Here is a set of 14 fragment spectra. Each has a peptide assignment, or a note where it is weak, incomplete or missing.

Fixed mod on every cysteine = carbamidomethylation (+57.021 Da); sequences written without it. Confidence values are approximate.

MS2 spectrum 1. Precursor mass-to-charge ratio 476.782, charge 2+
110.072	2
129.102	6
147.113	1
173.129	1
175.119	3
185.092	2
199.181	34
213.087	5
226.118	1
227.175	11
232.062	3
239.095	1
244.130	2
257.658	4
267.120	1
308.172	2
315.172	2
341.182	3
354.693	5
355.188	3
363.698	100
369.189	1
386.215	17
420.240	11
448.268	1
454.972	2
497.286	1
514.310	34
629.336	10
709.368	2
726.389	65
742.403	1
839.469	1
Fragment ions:
- 175.119: y1+ +R
- 386.215: y3+ +PN
- 514.310: y4+ +K
- 257.658: y4++
- 629.336: y5+ +D
- 315.172: y5++
- 726.389: y6+ +P
- 363.698: y6++
- 839.469: y7+ +L
- 420.240: y7++
- 227.175: b2+ +IL
- 369.189: y3-NH3+
- 497.286: y4-NH3+
- 709.368: y6-NH3+
- 354.693: y6-H2O++
- 355.188: y6-NH3++
- 199.181: a2+
- 185.092: int. PD-CO
- 213.087: int. PD
- 244.130: int. DK
- 341.182: int. PDK
Top candidate: ILPDKPNR - very high, 99%
Order not fixed by the main ion series: P6-N7

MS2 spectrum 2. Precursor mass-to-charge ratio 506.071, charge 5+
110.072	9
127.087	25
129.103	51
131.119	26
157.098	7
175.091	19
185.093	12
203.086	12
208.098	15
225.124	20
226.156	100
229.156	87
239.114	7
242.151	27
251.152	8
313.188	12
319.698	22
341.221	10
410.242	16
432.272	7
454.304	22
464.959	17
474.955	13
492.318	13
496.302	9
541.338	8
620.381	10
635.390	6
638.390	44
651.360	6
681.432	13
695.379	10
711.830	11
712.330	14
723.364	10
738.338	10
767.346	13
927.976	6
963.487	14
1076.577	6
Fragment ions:
- 229.156: y2+ +PL
- 454.304: y4+ +PK
- 541.338: y5+ +S
- 638.390: y6+ +P
- 319.698: y6++
- 432.272: y8++ +PK
- 651.360: y17+++
- 242.151: b2+ +LQ
- 313.188: b3+ +A
- 620.381: y6-H2O+
- 225.124: b2-NH3+
- 410.242: int. PKPS
- 635.390: int. PKPSPK
- 110.072: immonium H
Top candidate: LQAMMTHLHMRPSEPKPSPKPL - high, 90%
Order not fixed by the main ion series: L1-Q2, T6-E14, P15-K16, P19-K20, P21-L22

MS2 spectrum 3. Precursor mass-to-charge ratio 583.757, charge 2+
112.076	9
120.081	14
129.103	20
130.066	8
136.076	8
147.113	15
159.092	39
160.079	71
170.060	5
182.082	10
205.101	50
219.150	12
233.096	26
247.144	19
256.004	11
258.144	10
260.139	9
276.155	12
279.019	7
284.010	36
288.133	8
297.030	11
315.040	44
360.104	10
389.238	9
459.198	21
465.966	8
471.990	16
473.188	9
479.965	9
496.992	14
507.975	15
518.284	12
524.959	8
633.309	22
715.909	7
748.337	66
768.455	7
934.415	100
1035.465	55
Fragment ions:
- 147.113: y1+ +K
- 276.155: y2+ +E
- 389.238: y3+ +L
- 518.284: y4+ +E
- 633.309: y5+ +D
- 748.337: y6+ +D
- 934.415: y7+ +W
- 1035.465: y8+ +T
- 233.096: b2+ +MT
- 129.103: y1-H2O+
- 258.144: y2-H2O+
- 459.198: y7-NH3++
- 205.101: a2+
- 260.139: int. TW-CO
- 288.133: int. TW
- 360.104: int. DDE
- 473.188: int. DDEL
- 159.092: immonium W
Top candidate: MTWDDELEK - very high, 99%
Order not fixed by the main ion series: none

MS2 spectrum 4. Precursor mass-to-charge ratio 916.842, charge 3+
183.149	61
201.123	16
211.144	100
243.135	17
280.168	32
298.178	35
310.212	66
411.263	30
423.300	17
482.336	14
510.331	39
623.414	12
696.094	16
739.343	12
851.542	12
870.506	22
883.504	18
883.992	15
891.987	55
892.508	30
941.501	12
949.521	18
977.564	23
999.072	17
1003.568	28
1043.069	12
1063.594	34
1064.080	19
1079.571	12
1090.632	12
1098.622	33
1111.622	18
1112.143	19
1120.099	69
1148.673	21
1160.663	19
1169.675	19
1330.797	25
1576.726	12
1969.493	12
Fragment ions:
- 891.987: y15++
- 949.521: y16++ +D
- 1120.099: y19++ +LEV
- 201.123: b2+ +LS
- 298.178: b3+ +P
- 411.263: b4+ +L
- 510.331: b5+ +V
- 623.414: b6+ +L
- 1063.594: b10+
- 280.168: b3-H2O+
- 482.336: a5+
- 310.212: int. PLV
- 423.300: int. PLVL
Top candidate: LSPLVLEVDPN[Deamidated]IQAVRTQEKEQIK - very low, 25%; else LSPLVLEVDPNIQ[Deamidated]AVRTQEKEQIK - very low, 25%; else LSPLVLEVDPNIQAVRTQ[Deamidated]EKEQIK - very low, 25%; else LSPLVLEVDPNIQAVRTQEKEQ[Deamidated]IK - very low, 20%

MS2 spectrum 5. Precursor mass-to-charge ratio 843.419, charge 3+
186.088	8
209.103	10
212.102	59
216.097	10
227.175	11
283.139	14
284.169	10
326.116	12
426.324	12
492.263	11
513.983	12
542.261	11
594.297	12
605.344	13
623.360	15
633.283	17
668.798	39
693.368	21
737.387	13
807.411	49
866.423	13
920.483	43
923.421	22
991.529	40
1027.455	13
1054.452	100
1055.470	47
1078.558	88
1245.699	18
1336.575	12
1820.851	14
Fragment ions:
- 284.169: y2+ +HK
- 492.263: y4+ +HA
- 605.344: y5+ +L
- 807.411: y7+ +SD
- 920.483: y8+ +L
- 991.529: y9+ +A
- 1078.558: y10+ +S
- 737.387: y14++
- 216.097: b2+ +TN
- 594.297: b6+
- 693.368: b7+ +V
- 923.421: b9+ +DD
- 1054.452: b10+ +M
- 633.283: b12++ +PN
- 1336.575: b13+ +A
- 668.798: b13++
- 186.088: int. NA
- 209.103: int. AH
- 212.102: int. PN
- 283.139: int. PNA
Top candidate: TNAVAHVDDMPNALSALSDLHAHK as its M+1 isotope - high, 90%
Order not fixed by the main ion series: T1-N2, A3-H6, P11-N12, S18-D19, H21-A22, H23-K24

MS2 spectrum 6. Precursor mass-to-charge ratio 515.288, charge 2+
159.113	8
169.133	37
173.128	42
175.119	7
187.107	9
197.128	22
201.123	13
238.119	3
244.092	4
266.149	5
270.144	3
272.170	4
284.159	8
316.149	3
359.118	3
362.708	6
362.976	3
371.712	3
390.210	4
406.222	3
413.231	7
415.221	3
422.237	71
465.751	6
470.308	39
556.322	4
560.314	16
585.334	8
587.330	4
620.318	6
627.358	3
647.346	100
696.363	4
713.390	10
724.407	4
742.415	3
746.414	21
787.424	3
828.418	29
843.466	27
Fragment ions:
- 175.119: y1+ +R
- 390.210: y3+ +NT
- 560.314: y5+ +GI
- 647.346: y6+ +S
- 746.414: y7+ +V
- 843.466: y8+ +P
- 422.237: y8++
- 465.751: y9++ +S
- 187.107: b2+ +VS
- 284.159: b3+ +P
- 413.231: y8-H2O++
- 266.149: b3-H2O+
- 159.113: a2+
- 169.133: int. PV-CO
- 197.128: int. PV
Top candidate: VSPVSGINTR - very high, 99%
Order not fixed by the main ion series: G6-I7, N8-T9

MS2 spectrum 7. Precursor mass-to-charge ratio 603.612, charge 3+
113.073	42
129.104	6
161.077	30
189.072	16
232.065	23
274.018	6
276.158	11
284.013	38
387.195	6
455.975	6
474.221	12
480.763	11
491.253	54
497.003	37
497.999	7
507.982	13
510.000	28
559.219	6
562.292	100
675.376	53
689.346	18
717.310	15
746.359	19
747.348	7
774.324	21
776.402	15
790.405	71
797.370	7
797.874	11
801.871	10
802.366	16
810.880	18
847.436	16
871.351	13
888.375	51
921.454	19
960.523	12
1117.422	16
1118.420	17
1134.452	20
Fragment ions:
- 776.402: y6+
- 847.436: y7+ +A
- 960.523: y8+ +L
- 480.763: y8++
- 746.359: y13++
- 810.880: y14++ +E
- 189.072: b2+ +GM
- 801.871: y14-H2O++
- 802.366: y14-NH3++
- 161.077: a2+
- 387.195: int. EKE
Top candidate: GMENGNMDLASQEKER - moderate, 75%; else IRGM[Oxidation]ENGNMDLASQEK - very low, 10%; else anything else - very low, 15%

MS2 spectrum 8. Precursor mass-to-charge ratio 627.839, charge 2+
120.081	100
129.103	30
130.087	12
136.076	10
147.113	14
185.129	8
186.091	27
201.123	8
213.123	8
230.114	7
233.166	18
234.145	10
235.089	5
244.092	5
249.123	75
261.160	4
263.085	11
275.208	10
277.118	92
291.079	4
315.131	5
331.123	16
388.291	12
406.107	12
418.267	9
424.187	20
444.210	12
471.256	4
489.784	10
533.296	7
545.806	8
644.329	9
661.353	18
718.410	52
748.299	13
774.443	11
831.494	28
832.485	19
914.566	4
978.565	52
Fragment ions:
- 147.113: y1+ +K
- 275.208: y2+ +K
- 388.291: y3+ +L
- 718.410: y6+ +SQD
- 831.494: y7+ +L
- 978.565: y8+ +F
- 489.784: y8++
- 277.118: b2+ +FE
- 424.187: b3+ +F
- 129.103: y1-H2O+
- 130.087: y1-NH3+
- 249.123: a2+
- 201.123: int. LS
- 233.166: int. FL-CO
- 244.092: int. QD
- 261.160: int. FL
- 331.123: int. SQD
- 444.210: int. LSQD
- 120.081: immonium F
Top candidate: FEFLSQDLKK - very high, 99%
Order not fixed by the main ion series: F1-E2, S5-D7

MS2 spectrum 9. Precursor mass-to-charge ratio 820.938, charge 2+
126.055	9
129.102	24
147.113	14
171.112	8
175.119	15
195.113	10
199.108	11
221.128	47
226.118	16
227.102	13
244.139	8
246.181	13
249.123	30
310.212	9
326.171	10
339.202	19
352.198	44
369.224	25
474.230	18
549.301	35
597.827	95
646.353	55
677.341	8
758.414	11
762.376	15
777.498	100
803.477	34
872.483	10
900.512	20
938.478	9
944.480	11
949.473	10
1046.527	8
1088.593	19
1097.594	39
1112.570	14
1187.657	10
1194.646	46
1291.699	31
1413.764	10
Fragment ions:
- 147.113: y1+ +K
- 246.181: y2+ +V
- 872.483: y7+
- 1097.594: y9+ +PQ
- 549.301: y9++
- 1194.646: y10+ +P
- 597.827: y10++
- 1291.699: y11+ +P
- 646.353: y11++
- 249.123: b2+ +TF
- 129.102: y1-H2O+
- 221.128: a2+
- 171.112: int. TP-CO
- 195.113: int. PP
- 199.108: int. TP
- 226.118: int. PQ
- 339.202: int. PQL
Top candidate: TFTPPPQLQQ[Deamidated]QQVK - very low, 20%; else TFTPPPQLQQQQ[Deamidated]VK - very low, 20%; else TFTPPPQLQ[Deamidated]QQQVK - very low, 20%; else TFTPPPQ[Deamidated]LQQQQVK - very low, 20%; else anything else - very low, 20%

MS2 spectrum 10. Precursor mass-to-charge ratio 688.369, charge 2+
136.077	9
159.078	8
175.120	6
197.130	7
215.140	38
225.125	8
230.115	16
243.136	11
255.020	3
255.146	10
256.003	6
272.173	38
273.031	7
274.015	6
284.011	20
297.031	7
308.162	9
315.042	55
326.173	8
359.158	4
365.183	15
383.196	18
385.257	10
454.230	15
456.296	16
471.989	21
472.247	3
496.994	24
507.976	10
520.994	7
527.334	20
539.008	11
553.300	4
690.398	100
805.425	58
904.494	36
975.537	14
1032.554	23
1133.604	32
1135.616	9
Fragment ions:
- 175.120: y1+ +R
- 272.173: y2+ +P
- 385.257: y3+ +I
- 456.296: y4+ +A
- 527.334: y5+ +A
- 690.398: y6+ +Y
- 805.425: y7+ +D
- 904.494: y8+ +V
- 975.537: y9+ +A
- 1032.554: y10+ +G
- 1133.604: y11+ +T
- 243.136: b2+ +EL
- 472.247: b5+ +TGA
- 255.146: y2-NH3+
- 225.125: b2-H2O+
- 326.173: b3-H2O+
- 383.196: b4-H2O+
- 454.230: b5-H2O+
- 553.300: b6-H2O+
- 215.140: a2+
- 159.078: int. TG
- 230.115: int. TGA
- 136.077: immonium Y
Top candidate: ELTGAVDYAAIPR - very high, 99%
Order not fixed by the main ion series: E1-L2

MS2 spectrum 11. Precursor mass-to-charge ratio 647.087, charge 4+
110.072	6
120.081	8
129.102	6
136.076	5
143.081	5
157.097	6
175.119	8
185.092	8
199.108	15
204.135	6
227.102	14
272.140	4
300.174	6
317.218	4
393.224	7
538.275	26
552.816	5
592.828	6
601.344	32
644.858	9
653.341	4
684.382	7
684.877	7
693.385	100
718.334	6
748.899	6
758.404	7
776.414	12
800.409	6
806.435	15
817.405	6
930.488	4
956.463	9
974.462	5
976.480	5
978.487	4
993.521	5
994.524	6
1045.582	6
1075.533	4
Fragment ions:
- 175.119: y1+ +R
- 552.816: y9++
- 601.344: y10++ +P
- 644.858: y11++ +S
- 693.385: y12++ +P
- 806.435: y14++ +PE
- 393.224: b4+
- 653.341: b6+ +PY
- 800.409: b7+ +F
- 592.828: y10-NH3++
- 684.382: y12-H2O++
- 684.877: y12-NH3++
- 748.899: y13-H2O++
- 956.463: b9-H2O+
- 143.081: int. AA
- 157.097: int. SP-CO
- 185.092: int. SP
- 199.108: int. PE-CO
- 227.102: int. PE
- 110.072: immonium H
- 120.081: immonium F
- 136.076: immonium Y
Top candidate: ALAHPYFSSPEPSPAARQYVLQR - high, 90%
Order not fixed by the main ion series: A1-H4, P5-Y6, P10-E11, A15-Q22

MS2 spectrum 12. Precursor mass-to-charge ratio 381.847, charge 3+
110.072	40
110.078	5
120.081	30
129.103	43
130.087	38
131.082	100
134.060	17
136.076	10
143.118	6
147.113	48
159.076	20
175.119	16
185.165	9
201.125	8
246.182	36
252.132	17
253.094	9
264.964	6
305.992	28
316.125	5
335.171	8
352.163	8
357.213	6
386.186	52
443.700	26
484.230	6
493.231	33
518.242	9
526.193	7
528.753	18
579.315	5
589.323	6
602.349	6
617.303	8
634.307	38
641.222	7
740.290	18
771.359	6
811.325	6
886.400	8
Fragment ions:
- 147.113: y1+ +K
- 246.182: y2+ +V
- 634.307: y6+
- 771.359: y7+ +H
- 386.186: y7++
- 886.400: y8+ +D
- 443.700: y8++
- 493.231: y9++ +V
- 528.753: y10++ +A
- 159.076: b2+ +SA
- 129.103: y1-H2O+
- 130.087: y1-NH3+
- 357.213: y3-H2O+
- 484.230: y9-H2O++
- 131.082: a2+
- 253.094: int. DH
- 352.163: int. VDH
- 110.072: immonium H
Top candidate: SAVDHGSDEVK - very high, 99%
Order not fixed by the main ion series: G6-E9

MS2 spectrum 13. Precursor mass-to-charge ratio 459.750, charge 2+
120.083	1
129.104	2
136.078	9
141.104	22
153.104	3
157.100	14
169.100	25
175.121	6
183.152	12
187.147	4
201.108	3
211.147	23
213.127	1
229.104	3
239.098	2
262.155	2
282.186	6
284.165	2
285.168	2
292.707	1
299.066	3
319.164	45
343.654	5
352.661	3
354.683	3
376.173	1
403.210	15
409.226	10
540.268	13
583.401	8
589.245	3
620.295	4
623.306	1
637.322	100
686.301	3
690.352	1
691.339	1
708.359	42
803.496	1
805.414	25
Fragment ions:
- 175.121: y1+ +R
- 262.155: y2+ +S
- 409.226: y3+ +F
- 540.268: y4+ +M
- 637.322: y5+ +P
- 319.164: y5++
- 708.359: y6+ +A
- 354.683: y6++
- 805.414: y7+ +P
- 403.210: y7++
- 211.147: b2+ +LP
- 282.186: b3+ +A
- 620.295: y5-NH3+
- 690.352: y6-H2O+
- 691.339: y6-NH3+
- 183.152: a2+
- 141.104: int. PA-CO
- 169.100: int. PA
- 201.108: int. PM-CO
- 229.104: int. PM
- 376.173: int. PMF
- 120.083: immonium F
Top candidate: LPAPMFSR - very high, 99%
Order not fixed by the main ion series: none

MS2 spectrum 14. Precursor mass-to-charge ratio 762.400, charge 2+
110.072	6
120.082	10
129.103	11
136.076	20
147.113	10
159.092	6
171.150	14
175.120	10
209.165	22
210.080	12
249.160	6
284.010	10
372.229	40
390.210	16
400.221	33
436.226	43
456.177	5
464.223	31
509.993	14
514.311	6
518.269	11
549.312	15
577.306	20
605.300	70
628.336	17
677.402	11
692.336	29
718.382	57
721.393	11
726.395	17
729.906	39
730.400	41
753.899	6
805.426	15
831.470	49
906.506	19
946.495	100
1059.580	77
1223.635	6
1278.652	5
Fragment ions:
- 175.120: y1+ +R
- 390.210: y3+ +SQ
- 518.269: y4+ +Q
- 605.300: y5+ +S
- 718.382: y6+ +L
- 831.470: y7+ +L
- 946.495: y8+ +D
- 1059.580: y9+ +L
- 136.076: immonium Y
Top candidate: [Acetyl]-KMYLDLLSQSQR - very high, 98%
Order not fixed by the main ion series: K1-Y3, S10-Q11

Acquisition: Sample from Homo sapiens. These are HCD spectra.